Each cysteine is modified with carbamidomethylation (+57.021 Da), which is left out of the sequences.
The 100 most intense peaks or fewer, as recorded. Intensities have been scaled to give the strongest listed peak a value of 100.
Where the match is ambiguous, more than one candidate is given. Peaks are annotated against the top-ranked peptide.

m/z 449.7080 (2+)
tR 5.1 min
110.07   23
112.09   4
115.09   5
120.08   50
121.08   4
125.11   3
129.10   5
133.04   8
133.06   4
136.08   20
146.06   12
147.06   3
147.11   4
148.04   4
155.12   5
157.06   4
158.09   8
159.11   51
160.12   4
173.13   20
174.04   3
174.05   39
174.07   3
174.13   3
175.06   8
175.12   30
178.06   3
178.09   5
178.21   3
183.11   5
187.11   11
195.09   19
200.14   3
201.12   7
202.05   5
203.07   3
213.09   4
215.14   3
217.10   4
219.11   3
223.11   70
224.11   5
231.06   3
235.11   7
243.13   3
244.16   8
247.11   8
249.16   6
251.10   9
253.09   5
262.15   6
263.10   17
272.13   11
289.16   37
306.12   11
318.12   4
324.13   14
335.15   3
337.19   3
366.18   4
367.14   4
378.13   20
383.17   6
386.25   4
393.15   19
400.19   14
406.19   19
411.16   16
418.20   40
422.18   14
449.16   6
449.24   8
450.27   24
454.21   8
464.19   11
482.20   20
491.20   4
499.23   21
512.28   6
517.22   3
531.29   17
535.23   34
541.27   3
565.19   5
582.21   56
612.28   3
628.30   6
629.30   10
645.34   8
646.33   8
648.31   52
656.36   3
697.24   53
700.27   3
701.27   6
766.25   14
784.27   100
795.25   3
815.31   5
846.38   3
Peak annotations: 112.09 Imm-R-NH3; 133.04 Imm-C(cam); 136.08 Imm-Y; 158.09 y1-NH3; 175.12 y1; 223.11 a2; 224.11 a2 isotope; 251.10 b2; 318.12 y2-NH3; 335.15 y2; 406.19 y3; 535.23 y4; 648.31 y5
Putative IDs:
1) SYLEACR (probable)
Chemical formula: C37H59N11O13S
Cleavages seen: 5 of 6
Observed mass: 897.401 Da
Residues whose order the peaks leave open: S1-Y2

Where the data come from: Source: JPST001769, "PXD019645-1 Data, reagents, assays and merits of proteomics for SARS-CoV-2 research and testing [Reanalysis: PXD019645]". Proteolysis: trypsin. The peptides were measured on Orbitrap Fusion Lumos.